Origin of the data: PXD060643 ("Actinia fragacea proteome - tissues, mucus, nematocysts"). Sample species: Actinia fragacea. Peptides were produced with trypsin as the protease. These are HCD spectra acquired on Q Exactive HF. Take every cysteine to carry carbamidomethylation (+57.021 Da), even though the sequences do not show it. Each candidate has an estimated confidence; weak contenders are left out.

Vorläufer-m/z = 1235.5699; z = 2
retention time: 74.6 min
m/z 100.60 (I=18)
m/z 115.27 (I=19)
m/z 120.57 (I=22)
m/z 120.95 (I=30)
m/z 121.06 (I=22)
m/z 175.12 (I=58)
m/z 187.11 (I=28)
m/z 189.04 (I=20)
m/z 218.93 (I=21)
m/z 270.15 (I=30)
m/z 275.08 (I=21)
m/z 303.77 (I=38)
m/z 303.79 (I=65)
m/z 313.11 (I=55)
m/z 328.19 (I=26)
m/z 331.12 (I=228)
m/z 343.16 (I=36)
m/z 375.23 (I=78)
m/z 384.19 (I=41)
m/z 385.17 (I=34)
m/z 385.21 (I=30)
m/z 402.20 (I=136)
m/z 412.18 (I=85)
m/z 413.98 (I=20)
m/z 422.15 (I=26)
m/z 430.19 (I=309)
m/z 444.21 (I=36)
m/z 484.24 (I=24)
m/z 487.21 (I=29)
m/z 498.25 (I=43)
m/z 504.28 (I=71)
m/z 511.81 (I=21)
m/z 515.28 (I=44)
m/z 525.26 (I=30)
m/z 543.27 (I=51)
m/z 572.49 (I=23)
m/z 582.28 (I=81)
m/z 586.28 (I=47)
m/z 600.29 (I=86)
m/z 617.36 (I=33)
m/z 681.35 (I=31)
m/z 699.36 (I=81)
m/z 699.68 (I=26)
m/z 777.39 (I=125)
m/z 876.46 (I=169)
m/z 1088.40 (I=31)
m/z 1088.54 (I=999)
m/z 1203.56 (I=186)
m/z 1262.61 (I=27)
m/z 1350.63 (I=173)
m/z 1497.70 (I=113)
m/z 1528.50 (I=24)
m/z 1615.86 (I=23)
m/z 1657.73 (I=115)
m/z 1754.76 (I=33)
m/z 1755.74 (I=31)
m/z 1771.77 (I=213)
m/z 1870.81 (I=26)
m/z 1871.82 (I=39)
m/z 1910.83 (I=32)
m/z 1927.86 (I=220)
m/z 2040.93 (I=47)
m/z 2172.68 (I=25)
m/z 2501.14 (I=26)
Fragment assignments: {"y1": 175.12, "y3": 375.23, "y4": 504.28, "y5": 617.36, "y6": 777.39, "y7": 876.46, "y9": 1088.54, "y10": 1203.56, "y11": 1350.63, "y12": 1497.70, "y13": 1657.73, "y14": 1771.77, "y16": 1927.86, "y17": 2040.93, "b4": 331.12, "b5": 430.19, "b6": 543.27, "b7": 600.29, "b8": 699.36, "y16-NH3": 1910.83, "b4-H2O": 313.11, "b5-H2O": 412.18, "b6-H2O": 525.26, "b7-H2O": 582.28, "b8-H2O": 681.35, "a5": 402.20, "a6": 515.28, "int NC": 275.08, "int DVI": 328.19, "int GADV": 343.16, "int DVIG": 385.21, "int NCF": 422.15}
Proposed peptide: SGADVIGVNCFFDPDVCIETVR (secure)
Modifications: only the fixed ones | Chemical formula: C106H164N28O36S2 | Mass error: -2.1 ppm | Explained intensity: 81% | Backbone bonds with an ion: 16 of 21 | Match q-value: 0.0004 | Source protein: Betaine--homocysteine S-methyltransferase 1-like isoform X1 (LOC116297504, A0A6P8I1E8) | Residues: 201-222 | Observed mass: 2469.125 Da